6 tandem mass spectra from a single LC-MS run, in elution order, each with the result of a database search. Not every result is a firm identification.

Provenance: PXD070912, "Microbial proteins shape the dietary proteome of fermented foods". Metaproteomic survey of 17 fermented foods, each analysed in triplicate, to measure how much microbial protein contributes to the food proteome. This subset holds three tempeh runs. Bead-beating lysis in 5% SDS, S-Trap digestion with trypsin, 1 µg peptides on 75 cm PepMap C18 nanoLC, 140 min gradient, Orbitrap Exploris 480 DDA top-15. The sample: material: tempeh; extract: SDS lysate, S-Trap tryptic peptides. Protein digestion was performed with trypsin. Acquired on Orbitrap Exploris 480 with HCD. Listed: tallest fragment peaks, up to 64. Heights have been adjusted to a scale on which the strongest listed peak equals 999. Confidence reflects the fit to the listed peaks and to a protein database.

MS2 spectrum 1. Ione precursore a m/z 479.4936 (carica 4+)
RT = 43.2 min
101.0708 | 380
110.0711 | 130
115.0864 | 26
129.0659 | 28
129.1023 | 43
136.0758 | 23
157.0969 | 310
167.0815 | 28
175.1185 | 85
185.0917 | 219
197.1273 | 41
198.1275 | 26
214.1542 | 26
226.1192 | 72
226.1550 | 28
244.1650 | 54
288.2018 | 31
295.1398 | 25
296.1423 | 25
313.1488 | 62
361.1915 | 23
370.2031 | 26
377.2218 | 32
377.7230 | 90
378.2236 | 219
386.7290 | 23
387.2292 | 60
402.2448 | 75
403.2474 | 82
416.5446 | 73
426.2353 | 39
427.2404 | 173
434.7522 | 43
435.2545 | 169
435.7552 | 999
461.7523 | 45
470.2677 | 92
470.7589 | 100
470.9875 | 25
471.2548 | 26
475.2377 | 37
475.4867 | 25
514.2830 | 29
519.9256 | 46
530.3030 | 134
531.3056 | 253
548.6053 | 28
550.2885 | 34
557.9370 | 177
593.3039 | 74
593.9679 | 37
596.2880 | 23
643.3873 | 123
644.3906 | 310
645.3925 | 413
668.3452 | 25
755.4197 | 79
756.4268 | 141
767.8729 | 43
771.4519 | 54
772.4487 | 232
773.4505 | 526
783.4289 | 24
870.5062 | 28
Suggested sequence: unidentified

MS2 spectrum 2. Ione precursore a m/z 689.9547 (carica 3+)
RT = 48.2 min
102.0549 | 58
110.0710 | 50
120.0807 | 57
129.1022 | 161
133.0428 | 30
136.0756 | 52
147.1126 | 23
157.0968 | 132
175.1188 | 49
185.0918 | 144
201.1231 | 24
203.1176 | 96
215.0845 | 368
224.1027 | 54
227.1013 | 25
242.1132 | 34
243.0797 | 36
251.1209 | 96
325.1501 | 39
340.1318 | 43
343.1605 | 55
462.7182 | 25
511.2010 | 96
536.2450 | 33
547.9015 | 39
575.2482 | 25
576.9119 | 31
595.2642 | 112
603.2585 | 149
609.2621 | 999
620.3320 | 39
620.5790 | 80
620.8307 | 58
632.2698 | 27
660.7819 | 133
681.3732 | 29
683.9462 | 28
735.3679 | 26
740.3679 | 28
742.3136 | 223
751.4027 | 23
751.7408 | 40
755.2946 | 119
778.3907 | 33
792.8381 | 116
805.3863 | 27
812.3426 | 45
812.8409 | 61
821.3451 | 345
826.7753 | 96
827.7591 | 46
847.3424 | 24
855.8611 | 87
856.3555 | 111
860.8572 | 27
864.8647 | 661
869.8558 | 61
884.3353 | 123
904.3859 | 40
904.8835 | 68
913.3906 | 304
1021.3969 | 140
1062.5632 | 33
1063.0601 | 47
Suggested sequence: C[+39.9949]VPSGTYGNKHEC[+57.0215]PC[+57.0215]YR
Match confidence: 0.75
Other possibilities: something unlisted 0.25
Ions assigned:
102.0549 | 58 = imm(E)
110.0710 | 50 = imm(H)
120.0807 | 57 = ?
129.1022 | 161 = ?
133.0428 | 30 = imm(C(cam))
136.0756 | 52 = imm(Y)
147.1126 | 23 = ?
157.0968 | 132 = int(PS-CO)
175.1188 | 49 = y1
185.0918 | 144 = int(PS)
201.1231 | 24 = ?
203.1176 | 96 = ?
215.0845 | 368 = a2
224.1027 | 54 = int(PSG-H2O)
227.1013 | 25 = ?
242.1132 | 34 = int(PSG)
243.0797 | 36 = b2
251.1209 | 96 = ?
325.1501 | 39 = ?
340.1318 | 43 = b3
343.1605 | 55 = int(PSGT)
462.7182 | 25 = ?
511.2010 | 96 = y7^2
536.2450 | 33 = ?
547.9015 | 39 = ?
575.2482 | 25 = y8^2
576.9119 | 31 = y14^3
595.2642 | 112 = y4
603.2585 | 149 = ?
609.2621 | 999 = y15^3
620.3320 | 39 = ?
620.5790 | 80 = ?
620.8307 | 58 = ?
632.2698 | 27 = y9^2
660.7819 | 133 = y10^2
681.3732 | 29 = ?
683.9462 | 28 = parent-H2O^3
735.3679 | 26 = ?
740.3679 | 28 = ?
742.3136 | 223 = y11^2
751.4027 | 23 = ?
751.7408 | 40 = ?
755.2946 | 119 = y5
778.3907 | 33 = ?
792.8381 | 116 = y12^2
805.3863 | 27 = ?
812.3426 | 45 = y13-H2O^2
812.8409 | 61 = y13-NH3^2
821.3451 | 345 = y13^2
826.7753 | 96 = ?
827.7591 | 46 = ?
847.3424 | 24 = ?
855.8611 | 87 = y14-H2O^2
856.3555 | 111 = y14-NH3^2
860.8572 | 27 = ?
864.8647 | 661 = y14^2
869.8558 | 61 = ?
884.3353 | 123 = y6
904.3859 | 40 = y15-H2O^2
904.8835 | 68 = y15-NH3^2
913.3906 | 304 = y15^2
1021.3969 | 140 = y7
1062.5632 | 33 = ?
1063.0601 | 47 = ?

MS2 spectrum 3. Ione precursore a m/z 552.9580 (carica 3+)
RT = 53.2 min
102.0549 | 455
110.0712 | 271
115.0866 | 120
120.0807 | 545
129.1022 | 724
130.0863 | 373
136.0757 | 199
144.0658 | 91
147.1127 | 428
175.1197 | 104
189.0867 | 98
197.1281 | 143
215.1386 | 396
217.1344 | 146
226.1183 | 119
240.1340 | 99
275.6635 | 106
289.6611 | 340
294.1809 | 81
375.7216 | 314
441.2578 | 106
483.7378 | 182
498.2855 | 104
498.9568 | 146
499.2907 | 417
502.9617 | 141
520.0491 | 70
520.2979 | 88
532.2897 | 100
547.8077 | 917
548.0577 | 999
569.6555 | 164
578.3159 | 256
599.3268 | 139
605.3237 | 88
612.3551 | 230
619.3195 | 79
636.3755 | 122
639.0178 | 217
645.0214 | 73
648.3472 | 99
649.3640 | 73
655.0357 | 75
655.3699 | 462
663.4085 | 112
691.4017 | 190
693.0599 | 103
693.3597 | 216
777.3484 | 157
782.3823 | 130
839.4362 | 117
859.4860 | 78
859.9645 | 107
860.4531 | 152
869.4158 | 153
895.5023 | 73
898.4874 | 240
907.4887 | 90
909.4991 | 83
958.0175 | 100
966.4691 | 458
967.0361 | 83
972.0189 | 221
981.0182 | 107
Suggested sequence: RNGLHLPSYSPYPR
Match confidence: 0.99
Theoretical neutral mass: 1655.8532 Da
Mass error: -0.6 ppm
Ions assigned:
102.0549 | 455 = ?
110.0712 | 271 = imm(H)
115.0866 | 120 = ?
120.0807 | 545 = ?
129.1022 | 724 = ?
130.0863 | 373 = ?
136.0757 | 199 = imm(Y)
144.0658 | 91 = ?
147.1127 | 428 = ?
175.1197 | 104 = y1
189.0867 | 98 = ?
197.1281 | 143 = ?
215.1386 | 396 = ?
217.1344 | 146 = ?
226.1183 | 119 = ?
240.1340 | 99 = ?
275.6635 | 106 = ?
289.6611 | 340 = b5^2
294.1809 | 81 = ?
375.7216 | 314 = ?
441.2578 | 106 = b4
483.7378 | 182 = y8^2
498.2855 | 104 = ?
498.9568 | 146 = ?
499.2907 | 417 = ?
502.9617 | 141 = ?
520.0491 | 70 = ?
520.2979 | 88 = ?
532.2897 | 100 = y4
547.8077 | 917 = ?
548.0577 | 999 = ?
569.6555 | 164 = ?
578.3159 | 256 = b5
599.3268 | 139 = ?
605.3237 | 88 = ?
612.3551 | 230 = ?
619.3195 | 79 = y5
636.3755 | 122 = ?
639.0178 | 217 = ?
645.0214 | 73 = ?
648.3472 | 99 = ?
649.3640 | 73 = ?
655.0357 | 75 = ?
655.3699 | 462 = ?
663.4085 | 112 = a6
691.4017 | 190 = b6
693.0599 | 103 = ?
693.3597 | 216 = b12^2
777.3484 | 157 = ?
782.3823 | 130 = y6
839.4362 | 117 = ?
859.4860 | 78 = ?
859.9645 | 107 = ?
860.4531 | 152 = ?
869.4158 | 153 = y7
895.5023 | 73 = ?
898.4874 | 240 = ?
907.4887 | 90 = ?
909.4991 | 83 = ?
958.0175 | 100 = ?
966.4691 | 458 = y8
967.0361 | 83 = ?
972.0189 | 221 = ?
981.0182 | 107 = ?

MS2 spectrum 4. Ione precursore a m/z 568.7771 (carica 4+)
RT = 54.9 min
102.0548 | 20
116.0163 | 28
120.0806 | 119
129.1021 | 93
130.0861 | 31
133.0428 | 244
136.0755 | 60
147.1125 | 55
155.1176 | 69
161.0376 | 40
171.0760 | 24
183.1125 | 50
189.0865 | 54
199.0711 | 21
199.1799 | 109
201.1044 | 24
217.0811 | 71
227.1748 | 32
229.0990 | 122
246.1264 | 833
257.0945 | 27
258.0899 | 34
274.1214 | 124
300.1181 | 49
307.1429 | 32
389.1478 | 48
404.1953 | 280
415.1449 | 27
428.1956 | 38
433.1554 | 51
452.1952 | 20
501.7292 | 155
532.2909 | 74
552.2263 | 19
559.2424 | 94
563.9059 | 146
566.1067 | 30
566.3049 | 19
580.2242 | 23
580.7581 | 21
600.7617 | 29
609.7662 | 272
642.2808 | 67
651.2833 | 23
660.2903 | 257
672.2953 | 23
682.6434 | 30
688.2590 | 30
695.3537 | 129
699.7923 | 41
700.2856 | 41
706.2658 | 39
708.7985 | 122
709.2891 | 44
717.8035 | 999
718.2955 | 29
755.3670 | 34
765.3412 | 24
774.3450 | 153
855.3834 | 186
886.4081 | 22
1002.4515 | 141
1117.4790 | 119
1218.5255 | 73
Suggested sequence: LLPEKGTPEYEEMIN[+0.9840]NHEK
Match confidence: 0.40
Other possibilities: LLPEKGTPEYEEMINN[+0.9840]HEK 0.40; something unlisted 0.20
The fragments leave the site open.
Ions assigned (best match):
102.0548 | 20 = imm(E)
116.0163 | 28 = ?
120.0806 | 119 = ?
129.1021 | 93 = y1-H2O
130.0861 | 31 = y1-NH3
133.0428 | 244 = ?
136.0755 | 60 = imm(Y)
147.1125 | 55 = y1
155.1176 | 69 = ?
161.0376 | 40 = ?
171.0760 | 24 = ?
183.1125 | 50 = ?
189.0865 | 54 = ?
199.0711 | 21 = ?
199.1799 | 109 = a2
201.1044 | 24 = ?
217.0811 | 71 = ?
227.1748 | 32 = b2
229.0990 | 122 = ?
246.1264 | 833 = ?
257.0945 | 27 = ?
258.0899 | 34 = ?
274.1214 | 124 = ?
300.1181 | 49 = ?
307.1429 | 32 = ?
389.1478 | 48 = ?
404.1953 | 280 = ?
415.1449 | 27 = ?
428.1956 | 38 = ?
433.1554 | 51 = ?
452.1952 | 20 = ?
501.7292 | 155 = ?
532.2909 | 74 = ?
552.2263 | 19 = ?
559.2424 | 94 = ?
563.9059 | 146 = ?
566.1067 | 30 = ?
566.3049 | 19 = ?
580.2242 | 23 = ?
580.7581 | 21 = ?
600.7617 | 29 = ?
609.7662 | 272 = ?
642.2808 | 67 = y5
651.2833 | 23 = ?
660.2903 | 257 = ?
672.2953 | 23 = ?
682.6434 | 30 = y17^3
688.2590 | 30 = ?
695.3537 | 129 = ?
699.7923 | 41 = ?
700.2856 | 41 = ?
706.2658 | 39 = ?
708.7985 | 122 = ?
709.2891 | 44 = ?
717.8035 | 999 = ?
718.2955 | 29 = ?
755.3670 | 34 = y6
765.3412 | 24 = ?
774.3450 | 153 = ?
855.3834 | 186 = ?
886.4081 | 22 = y7
1002.4515 | 141 = ?
1117.4790 | 119 = ?
1218.5255 | 73 = ?

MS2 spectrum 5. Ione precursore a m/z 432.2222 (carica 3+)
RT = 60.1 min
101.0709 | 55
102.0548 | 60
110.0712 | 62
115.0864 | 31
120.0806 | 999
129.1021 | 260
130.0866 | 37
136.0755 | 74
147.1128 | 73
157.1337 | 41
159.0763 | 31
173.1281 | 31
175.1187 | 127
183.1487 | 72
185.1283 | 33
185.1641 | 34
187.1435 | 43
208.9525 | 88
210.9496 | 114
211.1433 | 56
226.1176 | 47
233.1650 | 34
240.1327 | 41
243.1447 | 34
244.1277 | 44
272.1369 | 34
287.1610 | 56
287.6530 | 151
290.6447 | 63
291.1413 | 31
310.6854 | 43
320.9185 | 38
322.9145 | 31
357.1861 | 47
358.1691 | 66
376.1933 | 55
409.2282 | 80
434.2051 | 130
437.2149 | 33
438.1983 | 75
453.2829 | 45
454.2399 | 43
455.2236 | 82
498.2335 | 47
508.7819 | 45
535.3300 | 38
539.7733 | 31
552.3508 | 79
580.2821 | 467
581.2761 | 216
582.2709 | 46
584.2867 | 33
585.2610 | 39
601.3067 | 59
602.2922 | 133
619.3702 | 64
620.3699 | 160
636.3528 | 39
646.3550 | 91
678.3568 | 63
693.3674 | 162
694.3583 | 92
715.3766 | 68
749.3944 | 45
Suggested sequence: NKN[+0.9840]PFLFGSNR
Match confidence: 0.70
Other possibilities: N[+0.9840]KNPFLFGSNR 0.25
The fragments leave the site open.
Ions assigned (best match):
101.0709 | 55 = ?
102.0548 | 60 = ?
110.0712 | 62 = ?
115.0864 | 31 = ?
120.0806 | 999 = imm(F)
129.1021 | 260 = ?
130.0866 | 37 = ?
136.0755 | 74 = ?
147.1128 | 73 = ?
157.1337 | 41 = ?
159.0763 | 31 = ?
173.1281 | 31 = ?
175.1187 | 127 = y1
183.1487 | 72 = ?
185.1283 | 33 = ?
185.1641 | 34 = ?
187.1435 | 43 = ?
208.9525 | 88 = ?
210.9496 | 114 = ?
211.1433 | 56 = ?
226.1176 | 47 = b2-NH3
233.1650 | 34 = ?
240.1327 | 41 = ?
243.1447 | 34 = b2
244.1277 | 44 = int(KN[+0.9840])
272.1369 | 34 = y2-NH3
287.1610 | 56 = ?
287.6530 | 151 = ?
290.6447 | 63 = y5^2
291.1413 | 31 = ?
310.6854 | 43 = ?
320.9185 | 38 = ?
322.9145 | 31 = ?
357.1861 | 47 = ?
358.1691 | 66 = b3
376.1933 | 55 = y3
409.2282 | 80 = ?
434.2051 | 130 = ?
437.2149 | 33 = b4-H2O
438.1983 | 75 = b4-NH3
453.2829 | 45 = ?
454.2399 | 43 = ?
455.2236 | 82 = b4
498.2335 | 47 = ?
508.7819 | 45 = ?
535.3300 | 38 = ?
539.7733 | 31 = ?
552.3508 | 79 = ?
580.2821 | 467 = y5
581.2761 | 216 = ?
582.2709 | 46 = ?
584.2867 | 33 = b5-H2O
585.2610 | 39 = b5-NH3
601.3067 | 59 = ?
602.2922 | 133 = b5
619.3702 | 64 = ?
620.3699 | 160 = ?
636.3528 | 39 = ?
646.3550 | 91 = ?
678.3568 | 63 = ?
693.3674 | 162 = y6
694.3583 | 92 = ?
715.3766 | 68 = b6
749.3944 | 45 = ?

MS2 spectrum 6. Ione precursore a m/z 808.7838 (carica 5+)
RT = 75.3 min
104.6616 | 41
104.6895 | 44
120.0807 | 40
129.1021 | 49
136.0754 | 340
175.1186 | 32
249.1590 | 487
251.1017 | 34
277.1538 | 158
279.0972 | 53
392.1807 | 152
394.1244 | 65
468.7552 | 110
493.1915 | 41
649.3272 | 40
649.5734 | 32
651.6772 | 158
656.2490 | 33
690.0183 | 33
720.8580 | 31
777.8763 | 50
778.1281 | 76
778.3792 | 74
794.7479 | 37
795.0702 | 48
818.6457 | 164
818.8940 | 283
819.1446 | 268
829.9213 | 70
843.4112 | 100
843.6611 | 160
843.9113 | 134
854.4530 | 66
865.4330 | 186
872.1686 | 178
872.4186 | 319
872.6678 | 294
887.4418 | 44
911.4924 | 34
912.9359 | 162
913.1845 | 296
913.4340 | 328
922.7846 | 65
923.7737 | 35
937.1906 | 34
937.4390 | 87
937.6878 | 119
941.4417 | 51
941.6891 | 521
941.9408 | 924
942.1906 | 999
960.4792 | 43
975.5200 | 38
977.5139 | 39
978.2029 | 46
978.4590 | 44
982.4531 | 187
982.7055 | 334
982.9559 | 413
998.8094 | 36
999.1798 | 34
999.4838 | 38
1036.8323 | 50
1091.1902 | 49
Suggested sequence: IYDYDVYNDLGDPDKGENHARPVLGGN[+0.9840]DTFPYPRR
Match confidence: 0.20
Other possibilities: IYDYDVYN[+0.9840]DLGDPDKGENHARPVLGGNDTFPYPRR 0.10; IYDYDVYNDLGDPDKGEN[+0.9840]HARPVLGGNDTFPYPRR 0.10; something unlisted 0.60
The fragments leave the site open.
Ions assigned (best match):
104.6616 | 41 = ?
104.6895 | 44 = ?
120.0807 | 40 = imm(F)
129.1021 | 49 = ?
136.0754 | 340 = imm(Y)
175.1186 | 32 = y1
249.1590 | 487 = a2
251.1017 | 34 = ?
277.1538 | 158 = b2
279.0972 | 53 = ?
392.1807 | 152 = b3
394.1244 | 65 = ?
468.7552 | 110 = y7^2
493.1915 | 41 = ?
649.3272 | 40 = ?
649.5734 | 32 = ?
651.6772 | 158 = ?
656.2490 | 33 = ?
690.0183 | 33 = y18^3
720.8580 | 31 = ?
777.8763 | 50 = ?
778.1281 | 76 = ?
778.3792 | 74 = ?
794.7479 | 37 = ?
795.0702 | 48 = ?
818.6457 | 164 = ?
818.8940 | 283 = ?
819.1446 | 268 = ?
829.9213 | 70 = ?
843.4112 | 100 = ?
843.6611 | 160 = ?
843.9113 | 134 = ?
854.4530 | 66 = ?
865.4330 | 186 = y23^3
872.1686 | 178 = ?
872.4186 | 319 = ?
872.6678 | 294 = ?
887.4418 | 44 = ?
911.4924 | 34 = ?
912.9359 | 162 = ?
913.1845 | 296 = ?
913.4340 | 328 = ?
922.7846 | 65 = y25^3
923.7737 | 35 = ?
937.1906 | 34 = ?
937.4390 | 87 = ?
937.6878 | 119 = ?
941.4417 | 51 = ?
941.6891 | 521 = ?
941.9408 | 924 = ?
942.1906 | 999 = ?
960.4792 | 43 = y26^3
975.5200 | 38 = ?
977.5139 | 39 = ?
978.2029 | 46 = ?
978.4590 | 44 = ?
982.4531 | 187 = ?
982.7055 | 334 = ?
982.9559 | 413 = ?
998.8094 | 36 = y27^3
999.1798 | 34 = ?
999.4838 | 38 = ?
1036.8323 | 50 = y28^3
1091.1902 | 49 = y29^3